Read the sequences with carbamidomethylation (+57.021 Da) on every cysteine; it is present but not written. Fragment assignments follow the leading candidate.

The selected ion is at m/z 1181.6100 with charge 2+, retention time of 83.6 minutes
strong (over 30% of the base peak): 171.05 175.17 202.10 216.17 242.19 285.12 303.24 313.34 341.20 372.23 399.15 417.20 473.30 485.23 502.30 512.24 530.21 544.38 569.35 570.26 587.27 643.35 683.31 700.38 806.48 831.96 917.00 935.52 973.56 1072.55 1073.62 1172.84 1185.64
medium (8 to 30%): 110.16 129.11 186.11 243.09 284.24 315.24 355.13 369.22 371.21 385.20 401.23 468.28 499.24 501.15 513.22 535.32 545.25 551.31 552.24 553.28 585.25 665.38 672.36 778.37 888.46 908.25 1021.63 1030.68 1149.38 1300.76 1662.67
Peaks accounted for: 175.17 [y1], 303.24 [y2], 473.30 [y4], 544.38 [y5], 643.35 [y6], 806.48 [y7], 935.52 [y8], 1072.55 [y9], 1185.64 [y10], 1300.76 [y11], 831.96 [y14^2+], 888.46 [y15^2+], 917.00 [y16^2+], 973.56 [y17^2+], 216.17 [b2], 417.20 [b4], 530.21 [b5], 587.27 [b6], 700.38 [b7], 399.15 [b4-H2O], 512.24 [b5-H2O], 569.35 [b6-H2O], 570.26 [b6-NH3], 683.31 [b7-NH3], 502.30 [a5], 672.36 [a7], 285.12 [b3-H2O or y2-H2O], 1021.63 [y18-H2O^2+ or b19-H2O^2+], 1030.68 [y18^2+ or b19^2+], 1172.84 [prec-H2O^2+], 110.16 [immonium H], 545.25 [y5 13C], 1073.62 [y9 13C]
Top candidate: SQSNLGITFNDLHEYVAGLKR (very high, 99%)
Modifications: none
Elemental formula: C104H164N30O33
Calculated monoisotopic mass: 2361.2077 Da
Error: -1.0 ppm
Bonds covered: 15 of 20
Neutral mass: 2361.205 Da
Residues the ladder does not order: S1-Q2, S3-N4, T8-N10, G18-L19

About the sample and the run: Conditions of this sample: organism: Salmonella enterica serovar Typhimurium; material: cells; medium: M9CA medium with glucose. Proteolytic enzyme: trypsin. What were the spectra measured on? Orbitrap Fusion Lumos. Fragments were measured at unit resolution, so match them within 0.5 m/z.